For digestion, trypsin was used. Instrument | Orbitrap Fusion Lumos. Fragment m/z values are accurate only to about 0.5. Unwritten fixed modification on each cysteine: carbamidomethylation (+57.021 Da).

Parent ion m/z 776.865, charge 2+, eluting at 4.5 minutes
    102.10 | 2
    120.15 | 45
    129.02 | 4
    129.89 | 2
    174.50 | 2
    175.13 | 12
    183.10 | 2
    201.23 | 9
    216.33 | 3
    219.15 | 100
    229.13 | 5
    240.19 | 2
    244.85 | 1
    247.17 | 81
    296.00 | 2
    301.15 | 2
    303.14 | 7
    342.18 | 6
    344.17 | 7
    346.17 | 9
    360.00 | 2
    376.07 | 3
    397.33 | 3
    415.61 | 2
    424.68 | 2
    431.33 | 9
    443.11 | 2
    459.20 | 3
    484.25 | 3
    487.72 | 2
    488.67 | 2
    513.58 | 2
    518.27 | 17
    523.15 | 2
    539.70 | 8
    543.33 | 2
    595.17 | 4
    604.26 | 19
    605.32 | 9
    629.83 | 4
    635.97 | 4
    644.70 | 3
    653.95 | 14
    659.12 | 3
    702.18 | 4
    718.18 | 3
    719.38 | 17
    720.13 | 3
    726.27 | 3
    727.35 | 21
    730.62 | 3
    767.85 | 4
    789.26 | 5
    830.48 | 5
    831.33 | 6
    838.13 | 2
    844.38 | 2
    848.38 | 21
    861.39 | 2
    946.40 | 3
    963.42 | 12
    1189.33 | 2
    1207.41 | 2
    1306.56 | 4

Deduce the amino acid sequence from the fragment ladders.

The precursor has m/z 776.865 and charge 2+, which gives a neutral mass of 1551.715 Da.

In the y series, reading runs from the C-terminus and begins at water plus a proton (19.018):
y1 175.13: +156.11 = R
y2 303.14: +128.01 = K/Q
y3 431.33: +128.19 = K/Q
y4 518.27: +86.94 = S
y5 605.32: +87.05 = S
y6 719.38: +114.06 = N
y7 848.38: +129.00 = E
y8 963.42: +115.04 = D
y10 1207.41: +243.99 = possibly D + E, or F + P, or L/I + M, or M(+15.99) + P (order not shown)
y11 1306.56: +99.15 = V
Beyond the last y ion, up to the whole peptide (MH+): 246.16 = possibly D + M, or F + V, or M(+15.99) + V (order not shown)

b fragments, read from the N-terminus, starting with one proton (1.007):
b2 247.17: +246.16 = possibly D + M, or F + V, or M(+15.99) + V (order not shown)
b3 346.17: +99.00 = V

Partial sequence: (246.16 Da)V(243.99 Da)DENSS(K/Q)(K/Q)R.

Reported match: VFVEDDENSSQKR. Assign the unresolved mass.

246.16 = VF (calculated 246.137)
243.99 = ED (calculated 244.070)
Its calculated mass is 1551.717 Da, and the precursor gives 1551.715.

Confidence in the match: 0.99
Annotated peaks:
175.13	y1
303.14	y2
431.33	y3
518.27	y4
605.32	y5
719.38	y6
848.38	y7
963.42	y8
539.70	y9++
1207.41	y10
604.26	y10++
1306.56	y11
653.95	y11++
727.35	y12++
247.17	b2
346.17	b3
830.48	y7-H2O
831.33	y7-NH3
946.40	y8-NH3
229.13	b2-H2O
219.15	a2
767.85	parent-H2O++
120.15	Imm-F